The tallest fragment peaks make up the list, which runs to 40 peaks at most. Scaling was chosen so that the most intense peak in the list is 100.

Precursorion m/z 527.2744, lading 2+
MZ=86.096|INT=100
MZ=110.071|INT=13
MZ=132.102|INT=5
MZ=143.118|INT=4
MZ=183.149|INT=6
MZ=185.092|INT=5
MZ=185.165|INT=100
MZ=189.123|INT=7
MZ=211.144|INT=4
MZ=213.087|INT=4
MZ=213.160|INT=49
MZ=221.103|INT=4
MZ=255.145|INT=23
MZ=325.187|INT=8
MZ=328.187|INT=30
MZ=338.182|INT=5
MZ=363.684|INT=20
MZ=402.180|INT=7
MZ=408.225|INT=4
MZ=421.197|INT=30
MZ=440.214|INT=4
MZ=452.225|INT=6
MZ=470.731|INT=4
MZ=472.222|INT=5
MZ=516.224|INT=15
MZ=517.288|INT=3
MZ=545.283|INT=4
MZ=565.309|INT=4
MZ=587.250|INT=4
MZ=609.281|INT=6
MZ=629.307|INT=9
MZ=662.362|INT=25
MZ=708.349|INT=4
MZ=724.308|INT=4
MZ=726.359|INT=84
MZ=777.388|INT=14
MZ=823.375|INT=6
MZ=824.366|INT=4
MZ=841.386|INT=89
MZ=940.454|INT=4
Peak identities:
86.096,imm. L/I
185.165,a2
841.386,y7
726.359,y6
213.160,b2
328.187,b3
421.197,y7++
662.362,y6-CH4SO
255.145,y2
363.684,y6++
516.224,y4
777.388,y7-CH4SO
110.071,imm. H
629.307,y5
325.187,int. PLN
402.180,y3
183.149,int. PL-CO
823.375,y7-H2O
452.225,y4-CH4SO
609.281,int. PLNM(ox)H
338.182,y3-CH4SO
472.222,int. PLNM(ox)
185.092,int. DP-CO
940.454,y8
565.309,y5-CH4SO
211.144,int. PL
470.731,y8++
440.214,int. DPLN
213.087,int. DP
824.366,y7-NH3
Putative peptide: LVDPLNM(ox)HV (confidence 0.99)
Modified residues: oxidation on M7
Precursor mass error: +1.7 ppm
Share of listed intensity explained: 94%
Bonds covered: 7 of 8
Protein: Outer mitochondrial transmembrane helix translocase (ATAD1, Q8NBU5)
Organism: Homo sapiens

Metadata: Species of origin: Homo sapiens. Conditions of this sample: run type: fraction series; strain: SK-N-MC expressing HLA-A*02:01; material: cells; health: Ewing sarcoma; treatment: interferon gamma; dose: 100 IU/mL; time: 24 h; extract: HLA class I peptides (bb7.2 immunoprecipitation); fraction: 6. The peptides were analyzed without enzymatic digestion. MS2 spectra: HCD, acquired on Orbitrap Fusion.